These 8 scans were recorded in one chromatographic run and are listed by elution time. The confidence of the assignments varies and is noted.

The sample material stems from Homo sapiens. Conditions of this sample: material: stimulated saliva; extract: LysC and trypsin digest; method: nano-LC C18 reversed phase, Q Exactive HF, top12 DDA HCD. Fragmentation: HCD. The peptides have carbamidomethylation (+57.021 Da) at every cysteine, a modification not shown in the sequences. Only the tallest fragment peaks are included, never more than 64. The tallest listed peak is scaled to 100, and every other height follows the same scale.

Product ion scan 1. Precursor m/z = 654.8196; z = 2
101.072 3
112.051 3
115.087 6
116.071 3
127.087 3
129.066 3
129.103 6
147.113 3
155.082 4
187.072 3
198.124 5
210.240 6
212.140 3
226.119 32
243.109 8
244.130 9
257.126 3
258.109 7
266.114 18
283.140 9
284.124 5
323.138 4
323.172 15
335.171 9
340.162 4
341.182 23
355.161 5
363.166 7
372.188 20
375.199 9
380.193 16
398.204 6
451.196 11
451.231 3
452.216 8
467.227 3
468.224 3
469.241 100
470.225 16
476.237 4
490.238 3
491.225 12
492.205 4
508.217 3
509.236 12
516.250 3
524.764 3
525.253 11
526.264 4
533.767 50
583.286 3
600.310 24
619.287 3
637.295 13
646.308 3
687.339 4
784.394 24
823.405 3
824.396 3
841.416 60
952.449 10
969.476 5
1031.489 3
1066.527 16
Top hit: AGNPQGPSPQGGNK [99%]
Modifications: none | Theoretical neutral mass: 1307.6218 Da | Intensity explained: 54%
Peak annotations: 147.113 [y1]; 375.199 [y4]; 600.310 [y6]; 687.339 [y7]; 784.394 [y8]; 841.416 [y9]; 969.476 [y10]; 1066.527 [y11]; 533.767 [y11²⁺]; 129.066 [b2]; 243.109 [b3]; 340.162 [b4]; 468.224 [b5]; 129.103 [y1-H2O]; 244.130 [y2-NH3]; 583.286 [y6-NH3]; 335.171 [y7-H2O²⁺]; 823.405 [y9-H2O]; 824.396 [y9-NH3]; 952.449 [y10-NH3]; 476.237 [y10-H2O²⁺]; 524.764 [y11-H2O²⁺]; 525.253 [y11-NH3²⁺]; 323.138 [b4-NH3]; 451.196 [b5-NH3]; 508.217 [b6-NH3]; 101.072 [a2]; 646.308 [p-NH3²⁺]; 127.087 [int(GP-CO)]; 155.082 [int(GP)]; 198.124 [int(PQ-CO)]; 226.119 [int(PQ)]; 283.140 [int(PQG)]; 380.193 [int(PQGP)]; 467.227 [int(PQGPS)]

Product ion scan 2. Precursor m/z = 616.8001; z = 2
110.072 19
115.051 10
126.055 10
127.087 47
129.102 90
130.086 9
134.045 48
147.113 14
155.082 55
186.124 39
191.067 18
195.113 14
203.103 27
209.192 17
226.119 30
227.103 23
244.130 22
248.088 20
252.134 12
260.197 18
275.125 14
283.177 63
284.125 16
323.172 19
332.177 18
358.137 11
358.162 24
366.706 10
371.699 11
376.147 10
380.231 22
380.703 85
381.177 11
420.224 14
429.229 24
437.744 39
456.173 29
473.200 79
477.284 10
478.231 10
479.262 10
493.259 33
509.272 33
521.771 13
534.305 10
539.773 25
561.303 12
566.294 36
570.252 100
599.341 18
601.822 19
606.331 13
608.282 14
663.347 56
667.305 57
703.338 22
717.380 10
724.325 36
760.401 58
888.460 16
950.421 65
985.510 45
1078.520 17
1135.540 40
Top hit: PGKPEGPPPQGGN[+0.9840] [99%]
Modifications: deamidation on N13 | Theoretical neutral mass: 1231.5833 Da | Intensity explained: 74%
Peak annotations: 134.045 [y1]; 191.067 [y2]; 248.088 [y3]; 376.147 [y4]; 473.200 [y5]; 570.252 [y6]; 667.305 [y7]; 724.325 [y8]; 950.421 [y10]; 1078.520 [y11]; 1135.540 [y12]; 155.082 [b2]; 283.177 [b3]; 380.231 [b4]; 509.272 [b5]; 566.294 [b6]; 663.347 [b7]; 332.177 [b7²⁺]; 760.401 [b8]; 380.703 [b8²⁺]; 429.229 [b9²⁺]; 985.510 [b10]; 493.259 [b10²⁺]; 521.771 [b11²⁺]; 358.137 [y4-H2O]; 456.173 [y5-NH3]; 323.172 [b7-H2O²⁺]; 371.699 [b8-H2O²⁺]; 420.224 [b9-H2O²⁺]; 127.087 [a2]; 608.282 [p-NH3²⁺]; 115.051 [int(GG)]; 186.124 [int(GK)]; 195.113 [int(PP)]; 226.119 [int(PQ)]; 227.103 [int(PE)]; 252.134 [int(GPP)]; 284.125 [int(PEG)]; 381.177 [int(PEGP)]; 478.231 [int(PEGPP)]

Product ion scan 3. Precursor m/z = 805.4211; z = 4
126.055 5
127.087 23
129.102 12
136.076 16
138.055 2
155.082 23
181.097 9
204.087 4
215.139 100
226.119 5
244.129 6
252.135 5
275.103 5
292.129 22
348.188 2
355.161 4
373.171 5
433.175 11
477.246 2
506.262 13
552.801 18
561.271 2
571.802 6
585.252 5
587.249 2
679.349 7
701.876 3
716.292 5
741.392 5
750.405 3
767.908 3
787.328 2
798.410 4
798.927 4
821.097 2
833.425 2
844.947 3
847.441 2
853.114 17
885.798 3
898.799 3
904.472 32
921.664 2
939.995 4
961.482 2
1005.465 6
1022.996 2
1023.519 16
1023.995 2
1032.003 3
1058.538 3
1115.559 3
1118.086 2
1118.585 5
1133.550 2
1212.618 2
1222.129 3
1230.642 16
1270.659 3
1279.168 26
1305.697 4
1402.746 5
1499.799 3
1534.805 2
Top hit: PGKPQGPPPQGGNKPQGPPPPGKPQGPPAQGGSK [90%]
Modifications: none | Theoretical neutral mass: 3217.6745 Da | Intensity explained: 43%
Peak annotations: 348.188 [y4]; 741.392 [y8]; 798.410 [y9]; 1023.519 [y11]; 1305.697 [y14]; 1402.746 [y15]; 701.876 [y15²⁺]; 1499.799 [y16]; 750.405 [y16²⁺]; 798.927 [y17²⁺]; 939.995 [y20²⁺]; 1118.086 [y24²⁺]; 1230.642 [y26²⁺]; 1279.168 [y27²⁺]; 853.114 [y27³⁺]; 904.472 [y29³⁺]; 155.082 [b2]; 1212.618 [b13]; 129.102 [y1-H2O]; 1222.129 [y26-NH3²⁺]; 1270.659 [y27-NH3²⁺]; 127.087 [a2]; 252.135 [int(GPP)]; 477.246 [int(PQGPP)]; 1118.585 [y24²⁺ iso1]

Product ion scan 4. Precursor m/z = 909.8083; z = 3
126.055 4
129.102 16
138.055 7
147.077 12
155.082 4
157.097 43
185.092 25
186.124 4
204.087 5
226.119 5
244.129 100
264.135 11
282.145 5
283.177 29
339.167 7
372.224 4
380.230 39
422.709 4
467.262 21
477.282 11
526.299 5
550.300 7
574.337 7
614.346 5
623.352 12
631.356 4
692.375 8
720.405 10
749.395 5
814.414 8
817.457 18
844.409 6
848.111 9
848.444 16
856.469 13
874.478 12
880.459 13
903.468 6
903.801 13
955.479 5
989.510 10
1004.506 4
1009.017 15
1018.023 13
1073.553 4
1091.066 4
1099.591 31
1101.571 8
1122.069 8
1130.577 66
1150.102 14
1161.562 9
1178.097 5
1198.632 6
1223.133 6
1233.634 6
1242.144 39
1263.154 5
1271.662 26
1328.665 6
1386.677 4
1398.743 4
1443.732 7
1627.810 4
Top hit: SPPGKPQGPPQQEGNKPQGPPPPGKPQ via the M+1 peak [90%]
Modifications: none | Theoretical neutral mass: 2725.3936 Da | Intensity explained: 86%
Peak annotations: 147.077 [y1]; 244.129 [y2]; 372.224 [y3]; 526.299 [y5]; 623.352 [y6]; 720.405 [y7]; 817.457 [y8]; 874.478 [y9]; 1099.591 [y11]; 550.300 [y11²⁺]; 614.346 [y12²⁺]; 1398.743 [y14]; 989.510 [y19²⁺]; 1018.023 [y20²⁺]; 1130.577 [y22²⁺]; 1223.133 [y24²⁺]; 1271.662 [y25²⁺]; 848.111 [y25³⁺]; 880.459 [y26³⁺]; 185.092 [b2]; 282.145 [b3]; 339.167 [b4]; 467.262 [b5]; 692.375 [b7]; 749.395 [b8]; 1328.665 [b13]; 1627.810 [b16]; 814.414 [b16²⁺]; 955.479 [b19²⁺]; 1178.097 [b24²⁺]; 1242.144 [b25²⁺]; 226.119 [y2-H2O]; 1009.017 [y20-H2O²⁺]; 1122.069 [y22-NH3²⁺]; 1263.154 [y25-NH3²⁺]; 264.135 [b3-H2O]; 1233.634 [b25-NH3²⁺]; 157.097 [a2]; 903.468 [p-H2O³⁺]; 903.801 [p-NH3³⁺]; 155.082 [int(PG)]; 186.124 [int(GK)]; 283.177 [int(PGK)]; 380.230 [int(PPGK)]; 477.282 [int(PPGKP)]; 574.337 [int(PPPPGK)]; 848.444 [y25³⁺ iso1]

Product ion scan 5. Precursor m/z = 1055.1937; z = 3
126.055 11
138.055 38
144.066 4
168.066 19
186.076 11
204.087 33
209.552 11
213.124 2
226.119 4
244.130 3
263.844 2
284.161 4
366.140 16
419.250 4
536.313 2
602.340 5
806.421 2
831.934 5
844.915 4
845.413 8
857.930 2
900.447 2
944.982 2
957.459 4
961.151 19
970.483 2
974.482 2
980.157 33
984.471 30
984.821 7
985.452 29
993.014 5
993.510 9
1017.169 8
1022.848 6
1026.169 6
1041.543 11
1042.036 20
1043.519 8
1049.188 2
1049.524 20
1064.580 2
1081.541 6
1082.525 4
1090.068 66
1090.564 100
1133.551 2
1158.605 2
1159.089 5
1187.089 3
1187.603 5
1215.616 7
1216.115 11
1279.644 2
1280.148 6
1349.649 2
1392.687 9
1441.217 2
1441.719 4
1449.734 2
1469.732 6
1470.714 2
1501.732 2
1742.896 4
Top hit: PQGPPQQGGHPPPPQ[+0.9840]GRPQGPPQQGGHPRPP [95%]
Modifications: deamidation on Q15 | Theoretical neutral mass: 3162.5608 Da | Intensity explained: 46%
Peak annotations: 213.124 [y2]; 1449.734 [y14]; 831.934 [y16²⁺]; 944.982 [y18²⁺]; 993.510 [y19²⁺]; 1042.036 [y20²⁺]; 1090.564 [y21²⁺]; 1159.089 [y22²⁺]; 1187.603 [y23²⁺]; 1216.115 [y24²⁺]; 1280.148 [y25²⁺]; 1392.687 [y27²⁺]; 1441.217 [y28²⁺]; 961.151 [y28³⁺]; 1469.732 [y29²⁺]; 980.157 [y29³⁺]; 1022.848 [y30³⁺]; 226.119 [b2]; 984.471 [b10]; 1501.732 [b15]; 857.930 [b17²⁺]; 970.483 [b19²⁺]; 1349.649 [b27²⁺]; 1049.188 [p-H2O³⁺]; 1049.524 [p-NH3³⁺]; 1441.719 [y28²⁺ iso1]

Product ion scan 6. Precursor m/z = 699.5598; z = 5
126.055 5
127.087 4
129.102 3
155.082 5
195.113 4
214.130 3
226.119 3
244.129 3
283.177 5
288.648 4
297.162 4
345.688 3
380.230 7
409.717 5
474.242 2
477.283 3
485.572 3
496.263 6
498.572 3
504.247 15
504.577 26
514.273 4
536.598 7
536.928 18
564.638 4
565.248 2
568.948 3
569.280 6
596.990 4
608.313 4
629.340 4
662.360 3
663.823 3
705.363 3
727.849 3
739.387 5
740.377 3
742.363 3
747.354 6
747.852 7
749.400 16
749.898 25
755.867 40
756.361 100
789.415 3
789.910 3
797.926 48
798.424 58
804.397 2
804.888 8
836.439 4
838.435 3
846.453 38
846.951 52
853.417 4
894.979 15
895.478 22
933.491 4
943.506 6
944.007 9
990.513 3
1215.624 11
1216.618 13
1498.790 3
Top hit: GRPQGPPQQ[+0.9840]GGHQQGPPPPPPGKPQGPPPQGGRPQ [60%]; alternatively GRPQGPPQQGGHQ[+0.9840]QGPPPPPPGKPQGPPPQGGRPQ [20%]; alternatively GRPQGPPQ[+0.9840]QGGHQQGPPPPPPGKPQGPPPQGGRPQ [15%]
Peak annotations for the leading candidate: 244.129 [y2]; 514.273 [y5]; 739.387 [y7]; 836.439 [y8]; 933.491 [y9]; 990.513 [y10]; 1215.624 [y12]; 608.313 [y12²⁺]; 749.400 [y15²⁺]; 797.926 [y16²⁺]; 846.453 [y17²⁺]; 564.638 [y17³⁺]; 894.979 [y18²⁺]; 596.990 [y18³⁺]; 943.506 [y19²⁺]; 629.340 [y19³⁺]; 214.130 [b2]; 496.263 [b5]; 297.162 [b6²⁺]; 345.688 [b7²⁺]; 409.717 [b8²⁺]; 474.242 [b9²⁺]; 663.823 [b13²⁺]; 727.849 [b14²⁺]; 485.572 [b14³⁺]; 756.361 [b15²⁺]; 504.577 [b15³⁺]; 804.888 [b16²⁺]; 536.928 [b16³⁺]; 853.417 [b17²⁺]; 569.280 [b17³⁺]; 226.119 [y2-H2O]; 789.415 [y16-NH3²⁺]; 288.648 [b6-NH3²⁺]; 747.354 [b15-H2O²⁺]; 747.852 [b15-NH3²⁺]; 127.087 [int(GP-CO)]; 155.082 [int(GP)]; 195.113 [int(PP)]; 283.177 [int(PGK)]; 380.230 [int(PPGK)]; 477.283 [int(PPPGK)]; 749.898 [y15²⁺ iso1]; 789.910 [y16-NH3²⁺ iso1]; 798.424 [y16²⁺ iso1]; 846.951 [y17²⁺ iso1]; 895.478 [y18²⁺ iso1]; 944.007 [y19²⁺ iso1]; 1216.618 [y12 iso1]

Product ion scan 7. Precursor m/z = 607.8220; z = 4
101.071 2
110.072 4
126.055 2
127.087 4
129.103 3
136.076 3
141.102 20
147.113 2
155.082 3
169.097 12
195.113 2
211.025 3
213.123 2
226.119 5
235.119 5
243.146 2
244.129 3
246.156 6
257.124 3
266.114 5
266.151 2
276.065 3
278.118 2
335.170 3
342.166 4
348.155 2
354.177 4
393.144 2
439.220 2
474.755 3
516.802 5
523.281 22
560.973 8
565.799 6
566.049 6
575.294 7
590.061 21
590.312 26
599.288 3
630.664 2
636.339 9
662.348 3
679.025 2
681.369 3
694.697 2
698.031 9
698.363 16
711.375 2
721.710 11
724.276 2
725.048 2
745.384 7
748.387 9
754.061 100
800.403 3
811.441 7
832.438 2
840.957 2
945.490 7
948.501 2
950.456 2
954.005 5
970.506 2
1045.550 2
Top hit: APPAGQPQ[+0.9840]GPPRPPQGGRPSRPPQ [80%]
Peak annotations: 244.129 [y2]; 681.369 [y6]; 840.957 [y16²⁺]; 560.973 [y16³⁺]; 954.005 [y18²⁺]; 636.339 [y18³⁺]; 679.025 [y19³⁺]; 698.031 [y20³⁺]; 721.710 [y21³⁺]; 754.061 [y22³⁺]; 565.799 [y22⁴⁺]; 590.061 [y23⁴⁺]; 169.097 [b2]; 266.151 [b3]; 226.119 [y2-H2O]; 832.438 [y16-NH3²⁺]; 945.490 [y18-NH3²⁺]; 141.102 [a2]; 127.087 [int(GP-CO)]; 155.082 [int(GP)]; 195.113 [int(PP)]; 257.124 [int(AGQ)]; 354.177 [int(PAGQ)]; 101.071 [imm. Q]; 566.049 [y22⁴⁺ iso1]; 590.312 [y23⁴⁺ iso1]; 698.363 [y20³⁺ iso1]

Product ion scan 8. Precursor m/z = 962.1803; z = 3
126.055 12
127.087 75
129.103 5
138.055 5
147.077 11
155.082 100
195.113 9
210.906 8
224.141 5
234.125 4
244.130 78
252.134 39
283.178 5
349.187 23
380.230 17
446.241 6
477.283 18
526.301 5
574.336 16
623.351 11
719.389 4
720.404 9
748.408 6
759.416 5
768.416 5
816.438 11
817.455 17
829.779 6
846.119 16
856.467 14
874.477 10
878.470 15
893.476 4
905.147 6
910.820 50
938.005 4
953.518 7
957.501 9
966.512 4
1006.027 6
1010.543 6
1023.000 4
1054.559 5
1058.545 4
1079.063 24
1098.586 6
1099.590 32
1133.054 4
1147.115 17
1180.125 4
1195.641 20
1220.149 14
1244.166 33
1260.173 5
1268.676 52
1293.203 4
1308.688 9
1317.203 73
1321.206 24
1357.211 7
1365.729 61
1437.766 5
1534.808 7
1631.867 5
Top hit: GPPPPGQPKNGGQPPPGQPKGPPPPPGQPK [90%]
Modifications: none | Theoretical neutral mass: 2883.5144 Da | Intensity explained: 62%
Peak annotations: 526.301 [y5]; 623.351 [y6]; 720.404 [y7]; 817.455 [y8]; 1220.149 [y25²⁺]; 1268.676 [y26²⁺]; 1317.203 [y27²⁺]; 878.470 [y27³⁺]; 1365.729 [y28²⁺]; 910.820 [y28³⁺]; 155.082 [b2]; 252.134 [b3]; 349.187 [b4]; 446.241 [b5]; 856.467 [b9]; 957.501 [b20²⁺]; 1180.125 [b25²⁺]; 129.103 [y1-H2O]; 1260.173 [y26-NH3²⁺]; 1308.688 [y27-NH3²⁺]; 1357.211 [y28-NH3²⁺]; 234.125 [b3-H2O]; 127.087 [a2]; 224.141 [a3]; 195.113 [int(PP)]; 283.178 [int(PKG)]; 380.230 [int(PKGP)]; 477.283 [int(PKGPP)]; 574.336 [int(PKGPPP)]